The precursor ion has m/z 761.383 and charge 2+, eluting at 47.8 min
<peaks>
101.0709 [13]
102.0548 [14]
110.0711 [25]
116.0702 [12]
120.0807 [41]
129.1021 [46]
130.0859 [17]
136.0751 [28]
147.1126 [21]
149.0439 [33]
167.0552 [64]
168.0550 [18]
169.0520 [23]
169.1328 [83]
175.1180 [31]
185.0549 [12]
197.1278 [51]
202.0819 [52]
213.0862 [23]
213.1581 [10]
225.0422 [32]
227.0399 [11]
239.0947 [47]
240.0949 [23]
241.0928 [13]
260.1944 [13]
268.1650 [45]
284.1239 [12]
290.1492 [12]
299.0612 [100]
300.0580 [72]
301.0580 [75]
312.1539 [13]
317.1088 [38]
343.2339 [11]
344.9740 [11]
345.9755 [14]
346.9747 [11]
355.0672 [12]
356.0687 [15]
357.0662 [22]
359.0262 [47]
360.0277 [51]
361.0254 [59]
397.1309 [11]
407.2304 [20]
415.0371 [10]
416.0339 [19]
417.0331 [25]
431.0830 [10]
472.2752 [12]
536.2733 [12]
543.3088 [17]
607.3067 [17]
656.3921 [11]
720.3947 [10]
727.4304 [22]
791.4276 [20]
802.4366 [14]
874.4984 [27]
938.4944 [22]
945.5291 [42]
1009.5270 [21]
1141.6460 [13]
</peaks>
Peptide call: SNDPVAFALAEM[+15.9949]LK
Probability correct: 99%
PTMs: oxidation on M12
Elemental formula: C67H108N16O22S
Monoisotopic mass: 1520.7545 Da
Backbone bonds with an ion: 11 of 13
From protein: Tropomodulin-1 (Tmod1, P49813)
Observed mass: 1520.751 Da
Order taken from the database: S1-N2, P4-V5
Ions assigned:
<peaks>
101.0709 [13] ?
102.0548 [14] imm. E
110.0711 [25] ?
116.0702 [12] ?
120.0807 [41] imm. F
129.1021 [46] y1-H2O
130.0859 [17] y1-NH3
136.0751 [28] ?
147.1126 [21] y1
149.0439 [33] ?
167.0552 [64] ?
168.0550 [18] ?
169.0520 [23] ?
169.1328 [83] ?
175.1180 [31] ?
185.0549 [12] b2-NH3
197.1278 [51] ?
202.0819 [52] b2
213.0862 [23] ?
213.1581 [10] ?
225.0422 [32] ?
227.0399 [11] ?
239.0947 [47] ?
240.0949 [23] ?
241.0928 [13] ?
260.1944 [13] y2
268.1650 [45] ?
284.1239 [12] ?
290.1492 [12] ?
299.0612 [100] ?
300.0580 [72] ?
301.0580 [75] ?
312.1539 [13] ?
317.1088 [38] b3
343.2339 [11] y3-CH4SO
344.9740 [11] ?
345.9755 [14] ?
346.9747 [11] ?
355.0672 [12] ?
356.0687 [15] ?
357.0662 [22] ?
359.0262 [47] ?
360.0277 [51] ?
361.0254 [59] ?
397.1309 [11] b4-NH3
407.2304 [20] y3
415.0371 [10] ?
416.0339 [19] ?
417.0331 [25] ?
431.0830 [10] ?
472.2752 [12] y4-CH4SO
536.2733 [12] y4
543.3088 [17] y5-CH4SO
607.3067 [17] y5
656.3921 [11] y6-CH4SO
720.3947 [10] y6
727.4304 [22] y7-CH4SO
791.4276 [20] y7
802.4366 [14] ?
874.4984 [27] y8-CH4SO
938.4944 [22] y8
945.5291 [42] ?
1009.5270 [21] y9
1141.6460 [13] ?
</peaks>

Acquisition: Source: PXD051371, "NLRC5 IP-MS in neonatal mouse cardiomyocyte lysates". Biological source: Mus musculus. Peptides were generated by digestion with trypsin. Fragmentation by HCD; spectra measured on Q Exactive HF.